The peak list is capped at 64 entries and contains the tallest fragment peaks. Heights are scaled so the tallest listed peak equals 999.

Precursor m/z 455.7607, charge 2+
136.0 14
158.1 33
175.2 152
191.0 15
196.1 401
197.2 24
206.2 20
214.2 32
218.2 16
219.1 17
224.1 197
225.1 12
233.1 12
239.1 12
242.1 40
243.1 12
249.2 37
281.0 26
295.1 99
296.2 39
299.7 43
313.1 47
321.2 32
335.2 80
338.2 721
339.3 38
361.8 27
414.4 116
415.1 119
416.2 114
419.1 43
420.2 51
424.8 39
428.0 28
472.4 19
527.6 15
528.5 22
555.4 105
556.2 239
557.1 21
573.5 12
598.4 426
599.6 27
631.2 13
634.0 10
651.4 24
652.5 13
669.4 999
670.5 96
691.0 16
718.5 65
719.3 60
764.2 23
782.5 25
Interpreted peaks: 175.2 (y1) | 338.2 (y2) | 598.4 (y4) | 299.7 (y4^2+) | 669.4 (y5) | 335.2 (y5^2+) | 782.5 (y6) | 242.1 (b2) | 313.1 (b3) | 158.1 (y1-NH3) | 321.2 (y2-NH3) | 651.4 (y5-H2O) | 224.1 (b2-H2O) | 295.1 (b3-H2O) | 555.4 (b5-H2O) | 718.5 (b6-H2O) | 214.2 (a2) | 599.6 (y4 isotope) | 652.5 (y5-H2O isotope) | 670.5 (y5 isotope)
Proposed sequence: QLAFLYR
Probability correct: 98%
Also possible: nothing close
Theoretical neutral mass: 909.5072 Da
Intensity explained: 66%
Cleavages seen: 5 of 6
From protein: UPF0637 protein YktB (yktB, Q45498)
Residues the ladder does not order: F4-L5

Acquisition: Organism of origin: Bacillus subtilis subsp. subtilis str. 168. Sample details: strain: 168; material: cells; medium: LB; extract: anti-FLAG affinity pull-down, in-gel tryptic digest. Proteins were subjected to digestion with trypsin. The spectra were recorded on Q Exactive Plus. Fragments were measured at unit resolution, so match them within 0.5 m/z.